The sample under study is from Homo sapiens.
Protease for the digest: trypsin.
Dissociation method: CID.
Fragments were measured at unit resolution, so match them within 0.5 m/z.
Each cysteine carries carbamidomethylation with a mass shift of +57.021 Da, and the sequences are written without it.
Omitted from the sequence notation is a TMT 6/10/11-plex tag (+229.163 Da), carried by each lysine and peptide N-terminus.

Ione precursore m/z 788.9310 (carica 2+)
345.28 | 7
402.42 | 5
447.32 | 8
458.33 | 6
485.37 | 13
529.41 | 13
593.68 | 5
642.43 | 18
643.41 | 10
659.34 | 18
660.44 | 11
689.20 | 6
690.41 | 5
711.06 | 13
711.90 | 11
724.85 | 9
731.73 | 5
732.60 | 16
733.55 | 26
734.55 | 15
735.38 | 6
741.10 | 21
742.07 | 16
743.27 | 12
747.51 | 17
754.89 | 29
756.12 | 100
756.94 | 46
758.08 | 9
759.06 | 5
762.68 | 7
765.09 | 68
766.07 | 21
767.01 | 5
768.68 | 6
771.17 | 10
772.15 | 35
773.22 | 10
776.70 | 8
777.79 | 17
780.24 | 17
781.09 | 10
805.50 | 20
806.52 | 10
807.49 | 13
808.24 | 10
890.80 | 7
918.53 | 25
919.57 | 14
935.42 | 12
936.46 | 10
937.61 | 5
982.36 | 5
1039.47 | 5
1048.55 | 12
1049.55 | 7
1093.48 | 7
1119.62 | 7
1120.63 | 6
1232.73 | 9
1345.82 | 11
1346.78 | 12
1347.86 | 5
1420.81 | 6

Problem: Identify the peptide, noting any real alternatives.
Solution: DLALYLPSQDGR, almost certain, 99%

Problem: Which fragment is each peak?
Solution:
345.28 b1
458.33 b2
529.41 b3
642.43 b4
643.41 b4 isotope
659.34 y6
780.24 prec-H2O 2+
805.50 b5
806.52 b5 isotope
918.53 b6
919.57 b6 isotope
935.42 y8
1048.55 y9
1049.55 y9 isotope
1119.62 y10
1232.73 y11
1345.82 b10

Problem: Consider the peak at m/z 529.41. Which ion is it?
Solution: At m/z 529.41: b3, corresponding to the first 3 residues (DLA), charge 1+.

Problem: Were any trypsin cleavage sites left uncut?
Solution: No, none.